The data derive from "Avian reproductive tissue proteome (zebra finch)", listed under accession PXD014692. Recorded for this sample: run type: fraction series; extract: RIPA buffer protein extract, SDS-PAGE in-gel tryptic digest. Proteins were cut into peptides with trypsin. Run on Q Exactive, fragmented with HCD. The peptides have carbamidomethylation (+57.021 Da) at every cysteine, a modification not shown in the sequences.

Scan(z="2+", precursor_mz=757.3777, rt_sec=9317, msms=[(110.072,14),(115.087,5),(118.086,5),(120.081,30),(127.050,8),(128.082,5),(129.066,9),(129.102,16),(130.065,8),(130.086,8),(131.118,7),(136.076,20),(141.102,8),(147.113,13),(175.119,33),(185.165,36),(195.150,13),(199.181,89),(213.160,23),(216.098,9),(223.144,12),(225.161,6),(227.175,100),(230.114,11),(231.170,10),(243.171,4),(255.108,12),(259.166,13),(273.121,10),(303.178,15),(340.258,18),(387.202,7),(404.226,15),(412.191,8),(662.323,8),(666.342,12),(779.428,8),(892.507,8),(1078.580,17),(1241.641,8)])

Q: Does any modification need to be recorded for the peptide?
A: No, there is none to report.

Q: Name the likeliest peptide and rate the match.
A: GSQYGELIENYIK
Assignment confidence: very high, 99%
Close rivals: n/a

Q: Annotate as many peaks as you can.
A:
147.11: y1
666.34: y5
779.43: y6
892.51: y7
1078.58: y9
1241.64: y10
273.12: b3
129.10: y1-H2O
130.09: y1-NH3
243.17: y2-NH3
127.05: b2-H2O
255.11: b3-H2O
136.08: immonium Y

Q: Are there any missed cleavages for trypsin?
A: No site was missed.

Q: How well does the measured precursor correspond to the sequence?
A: theoretical_mz=757.3803; error=-3.4 ppm.